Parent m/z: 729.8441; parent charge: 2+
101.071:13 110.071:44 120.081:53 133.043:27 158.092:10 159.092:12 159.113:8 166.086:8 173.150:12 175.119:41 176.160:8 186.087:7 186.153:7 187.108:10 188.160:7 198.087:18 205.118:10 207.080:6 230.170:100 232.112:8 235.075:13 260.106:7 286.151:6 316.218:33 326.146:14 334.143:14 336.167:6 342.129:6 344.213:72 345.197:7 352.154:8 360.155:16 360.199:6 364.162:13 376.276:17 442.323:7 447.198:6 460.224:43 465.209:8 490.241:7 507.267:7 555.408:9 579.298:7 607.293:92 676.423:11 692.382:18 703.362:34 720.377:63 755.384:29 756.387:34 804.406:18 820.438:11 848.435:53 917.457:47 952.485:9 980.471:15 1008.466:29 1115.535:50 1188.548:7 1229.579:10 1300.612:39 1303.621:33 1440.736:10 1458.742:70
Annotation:
230.170	cleaved tag
607.293	b3
720.377	b4
120.081	imm(F)
848.435	b5
460.224	b2
1008.466	b6
133.043	imm(C(cam))
692.382	a4
980.471	a6
334.143	y3-H2O
101.071	imm(Q)
820.438	a5
187.108	y2-H2O
205.118	y2
352.154	y3
579.298	a3
345.197	b1
Candidates, best first:
  [TMT6plex]-DDFIQC[Carbamidomethyl]VM[Oxidation]SV (0.99)
PTMs: a TMT 6/10/11-plex tag on the N-terminus, carbamidomethylation on C6 and oxidation on M8 | Elemental formula: C59[13C]4H100N13[15N]O21S2 | Calculated monoisotopic mass: 1457.6733 Da | Error: +0.2 ppm | Intensity explained: 40% | Backbone bonds with an ion: 8 of 9 | From protein: Sorcin (SRI, P30626) | Species: Homo sapiens | Neutral mass: 1457.674 Da | Specificity: one end was not made by the enzyme

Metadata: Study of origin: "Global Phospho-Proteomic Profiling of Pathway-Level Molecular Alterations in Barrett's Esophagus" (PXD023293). Organism: Homo sapiens. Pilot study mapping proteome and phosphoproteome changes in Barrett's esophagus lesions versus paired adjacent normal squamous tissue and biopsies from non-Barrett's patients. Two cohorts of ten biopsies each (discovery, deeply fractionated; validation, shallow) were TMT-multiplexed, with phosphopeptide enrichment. The peptides come from proteins digested with trypsin. Measurements were performed with Q Exactive HF-X as the instrument. Note that fragments of known charge are reported as if singly charged.